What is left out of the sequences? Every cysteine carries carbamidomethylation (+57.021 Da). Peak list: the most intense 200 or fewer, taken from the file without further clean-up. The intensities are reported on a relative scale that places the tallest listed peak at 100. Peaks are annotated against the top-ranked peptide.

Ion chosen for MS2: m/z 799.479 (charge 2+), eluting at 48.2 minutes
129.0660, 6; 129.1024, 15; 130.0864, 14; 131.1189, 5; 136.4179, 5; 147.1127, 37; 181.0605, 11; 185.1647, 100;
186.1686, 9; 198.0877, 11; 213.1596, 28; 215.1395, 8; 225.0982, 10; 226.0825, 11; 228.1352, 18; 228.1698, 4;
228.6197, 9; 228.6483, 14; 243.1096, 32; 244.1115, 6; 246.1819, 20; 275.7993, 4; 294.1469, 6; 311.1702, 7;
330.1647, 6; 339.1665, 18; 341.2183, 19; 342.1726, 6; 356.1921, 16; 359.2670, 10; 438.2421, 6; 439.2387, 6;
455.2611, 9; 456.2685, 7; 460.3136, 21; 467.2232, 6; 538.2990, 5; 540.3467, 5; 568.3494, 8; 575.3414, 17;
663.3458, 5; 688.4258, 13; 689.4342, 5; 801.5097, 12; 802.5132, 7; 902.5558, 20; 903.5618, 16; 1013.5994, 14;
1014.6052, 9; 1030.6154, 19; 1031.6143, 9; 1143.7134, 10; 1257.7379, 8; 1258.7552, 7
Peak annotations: 129.10 is y1-H2O; 130.09 is y1-NH3; 147.11 is y1; 185.16 is a2; 186.17 is a2 iso1; 213.16 is b2; 215.14 is int TL; 228.14 is int VQ; 228.17 is y2-H2O; 243.11 is int QN; 244.11 is int QN iso1; 246.18 is y2; 330.16 is int LDT; 341.22 is b3; 356.19 is int QNL; 359.27 is y3; 455.26 is b4; 460.31 is y4; 568.35 is b5; 575.34 is y5; 688.43 is y6; 689.43 is y6 iso1; 801.51 is y7; 802.51 is y7 iso1; 902.56 is y8; 903.56 is y8 iso1; 1030.62 is y9; 1031.61 is y9 iso1; 1257.74 is y11
Possible sequences: {"LVQNLQTLLDTLVK": 0.99}
Modifications: none
Formula: C72H128N18O22
Calculated mass: 1596.9451 Da
Share of listed intensity explained: 71%
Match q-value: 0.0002
Neutral mass: 1596.943 Da
Order not shown by the fragments: L1-V2

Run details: The enzyme used for digestion was trypsin. MS/MS on Q Exactive HF, fragmentation by HCD.